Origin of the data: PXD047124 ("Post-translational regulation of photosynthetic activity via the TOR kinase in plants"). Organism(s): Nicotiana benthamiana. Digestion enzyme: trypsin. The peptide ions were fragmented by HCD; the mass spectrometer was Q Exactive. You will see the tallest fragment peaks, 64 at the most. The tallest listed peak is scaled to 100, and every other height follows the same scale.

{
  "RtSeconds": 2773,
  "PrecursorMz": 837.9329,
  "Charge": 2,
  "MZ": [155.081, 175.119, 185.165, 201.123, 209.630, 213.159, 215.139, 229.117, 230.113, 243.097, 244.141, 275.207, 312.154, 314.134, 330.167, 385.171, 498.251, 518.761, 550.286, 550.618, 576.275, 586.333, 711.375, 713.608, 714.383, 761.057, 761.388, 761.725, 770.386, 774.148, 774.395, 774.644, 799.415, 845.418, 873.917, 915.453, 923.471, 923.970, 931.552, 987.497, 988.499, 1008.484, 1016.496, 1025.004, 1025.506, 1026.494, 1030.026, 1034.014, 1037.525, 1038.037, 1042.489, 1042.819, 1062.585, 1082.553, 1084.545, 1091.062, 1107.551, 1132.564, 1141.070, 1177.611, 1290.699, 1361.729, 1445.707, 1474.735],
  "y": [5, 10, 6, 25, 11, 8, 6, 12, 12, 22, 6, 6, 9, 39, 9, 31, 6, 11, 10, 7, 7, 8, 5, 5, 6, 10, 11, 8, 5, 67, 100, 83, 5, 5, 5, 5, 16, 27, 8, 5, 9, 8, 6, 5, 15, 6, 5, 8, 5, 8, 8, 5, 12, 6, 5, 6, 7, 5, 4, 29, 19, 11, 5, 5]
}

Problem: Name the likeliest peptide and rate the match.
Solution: (+42.01)-AEAALDMSLDDLIKK
Match probability: 0.99

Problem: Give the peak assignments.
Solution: 243.097 b2; 275.207 y2; 314.134 b3; 385.171 b4; 498.251 b5; 931.552 y8; 1062.585 y9; 1177.611 y10; 1290.699 y11; 1361.729 y12

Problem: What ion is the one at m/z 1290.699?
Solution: m/z 1290.699 is labelled y11, which refers to the last 11 residues (LDMSLDDLIKK), charge 1+.

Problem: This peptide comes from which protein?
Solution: ALY protein (aly, Q68VB5), residues 2 to 16.

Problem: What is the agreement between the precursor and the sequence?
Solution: From the calculated m/z, 837.9346, an error of -2.0 ppm follows.